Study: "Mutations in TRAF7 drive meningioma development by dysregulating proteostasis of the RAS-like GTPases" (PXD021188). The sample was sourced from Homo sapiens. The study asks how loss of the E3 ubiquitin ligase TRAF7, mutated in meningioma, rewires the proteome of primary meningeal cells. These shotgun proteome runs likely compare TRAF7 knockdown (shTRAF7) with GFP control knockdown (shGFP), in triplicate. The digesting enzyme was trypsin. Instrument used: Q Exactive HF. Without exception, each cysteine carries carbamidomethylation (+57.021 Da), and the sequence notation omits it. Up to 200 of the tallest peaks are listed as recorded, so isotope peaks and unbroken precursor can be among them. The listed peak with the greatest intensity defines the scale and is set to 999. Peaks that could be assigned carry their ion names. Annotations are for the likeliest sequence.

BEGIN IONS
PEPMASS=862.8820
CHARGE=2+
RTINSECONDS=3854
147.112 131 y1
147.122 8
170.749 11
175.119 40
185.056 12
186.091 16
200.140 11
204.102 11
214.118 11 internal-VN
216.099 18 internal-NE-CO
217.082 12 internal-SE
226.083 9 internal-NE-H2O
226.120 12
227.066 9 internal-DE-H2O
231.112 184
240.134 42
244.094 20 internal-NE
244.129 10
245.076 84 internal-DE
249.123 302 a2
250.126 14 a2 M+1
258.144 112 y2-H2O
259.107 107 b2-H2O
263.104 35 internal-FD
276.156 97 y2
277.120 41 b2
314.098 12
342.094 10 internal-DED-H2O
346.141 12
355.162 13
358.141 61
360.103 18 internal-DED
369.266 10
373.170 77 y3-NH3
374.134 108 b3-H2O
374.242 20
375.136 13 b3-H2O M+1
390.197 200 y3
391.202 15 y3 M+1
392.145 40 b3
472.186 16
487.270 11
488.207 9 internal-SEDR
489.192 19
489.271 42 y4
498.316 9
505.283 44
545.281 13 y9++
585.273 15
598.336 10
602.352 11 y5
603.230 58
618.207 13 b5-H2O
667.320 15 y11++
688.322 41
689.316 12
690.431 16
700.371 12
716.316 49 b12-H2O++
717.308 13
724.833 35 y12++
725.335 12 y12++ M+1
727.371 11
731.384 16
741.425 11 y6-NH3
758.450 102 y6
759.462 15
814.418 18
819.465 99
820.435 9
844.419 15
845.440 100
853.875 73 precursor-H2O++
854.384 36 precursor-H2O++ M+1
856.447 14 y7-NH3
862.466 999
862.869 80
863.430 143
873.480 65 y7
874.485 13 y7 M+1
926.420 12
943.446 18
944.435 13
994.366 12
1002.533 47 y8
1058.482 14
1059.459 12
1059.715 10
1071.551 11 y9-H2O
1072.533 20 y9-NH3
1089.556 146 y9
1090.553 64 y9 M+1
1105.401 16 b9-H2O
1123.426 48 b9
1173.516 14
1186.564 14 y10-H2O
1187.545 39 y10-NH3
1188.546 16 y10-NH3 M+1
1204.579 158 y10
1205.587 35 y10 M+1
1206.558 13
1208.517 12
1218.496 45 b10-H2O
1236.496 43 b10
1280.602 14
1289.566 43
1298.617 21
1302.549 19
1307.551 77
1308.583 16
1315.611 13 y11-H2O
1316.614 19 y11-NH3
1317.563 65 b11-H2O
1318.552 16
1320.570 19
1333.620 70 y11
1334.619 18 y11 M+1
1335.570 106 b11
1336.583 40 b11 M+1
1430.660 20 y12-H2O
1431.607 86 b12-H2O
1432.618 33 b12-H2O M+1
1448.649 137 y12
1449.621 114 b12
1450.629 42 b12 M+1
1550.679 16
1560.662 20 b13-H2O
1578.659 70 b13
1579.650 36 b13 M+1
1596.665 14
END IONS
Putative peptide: EFDEDSEDRLVNEK
ID confidence: 99%
Calculated mass: 1723.7537 Da | Precursor mass error: -2.5 ppm | Bonds covered: 12 of 13 | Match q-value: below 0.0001 | Taxon: Homo sapiens | Observed mass: 1723.749 Da | Order taken from the database: E1-F2